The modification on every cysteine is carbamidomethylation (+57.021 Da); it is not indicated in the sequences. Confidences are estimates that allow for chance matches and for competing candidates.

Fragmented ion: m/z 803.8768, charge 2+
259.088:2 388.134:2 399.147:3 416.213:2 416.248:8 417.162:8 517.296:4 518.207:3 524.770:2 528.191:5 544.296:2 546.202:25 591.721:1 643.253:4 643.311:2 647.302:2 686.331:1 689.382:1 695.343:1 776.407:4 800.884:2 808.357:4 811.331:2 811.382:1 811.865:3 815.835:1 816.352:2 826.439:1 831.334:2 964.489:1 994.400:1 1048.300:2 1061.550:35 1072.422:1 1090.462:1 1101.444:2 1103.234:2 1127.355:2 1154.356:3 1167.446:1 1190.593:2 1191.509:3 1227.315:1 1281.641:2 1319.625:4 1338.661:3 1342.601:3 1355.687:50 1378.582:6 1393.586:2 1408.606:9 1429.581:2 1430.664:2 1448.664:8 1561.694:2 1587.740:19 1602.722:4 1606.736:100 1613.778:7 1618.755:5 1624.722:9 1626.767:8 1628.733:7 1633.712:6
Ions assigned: 388.13 [internal EEE] | 399.15 [b4-H2O] | 416.25 [y4] | 417.16 [b4] | 517.30 [y5] | 518.21 [a5] | 528.19 [b5-H2O] | 546.20 [b5] | 643.25 [b6] | 689.38 [y7] | 776.41 [y8] | 831.33 [b8] | 964.49 [y10] | 1061.55 [y11] | 1072.42 [b11-H2O] | 1090.46 [b11] | 1190.59 [y12] | 1191.51 [b12] | 1319.63 [y13] | 1430.66 [y14-H2O] | 1448.66 [y14] | 1606.74 [precursor]
Possible peptides:
- SAEEEPSTSTATPTAK (confidence 99%)
Modified residues: none
Elemental formula: C65H107N17O30
Theoretical neutral mass: 1605.7370 Da
Share of listed intensity explained: 55%
Bonds covered: 9 of 15
Protein: RING-type E3 ubiquitin-protein ligase PPIL2 (Ppil2, Q9D787)
Species: Mus musculus
Measured neutral mass: 1605.739 Da
Order not fixed by the main ion series: S1-A2, S7-T8, T10-A11, P13-K16

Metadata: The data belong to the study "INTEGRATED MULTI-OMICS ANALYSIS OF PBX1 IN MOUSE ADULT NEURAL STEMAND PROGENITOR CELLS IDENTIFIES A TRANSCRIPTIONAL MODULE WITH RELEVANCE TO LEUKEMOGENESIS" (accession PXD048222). Species sampled: Mus musculus. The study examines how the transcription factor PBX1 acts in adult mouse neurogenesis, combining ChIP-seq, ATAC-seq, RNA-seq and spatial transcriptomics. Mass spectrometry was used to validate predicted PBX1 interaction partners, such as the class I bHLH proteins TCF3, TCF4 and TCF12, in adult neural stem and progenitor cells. enzyme=trypsin. The instrument was timsTOF Pro 2. Note that fragments of known charge are reported as if singly charged.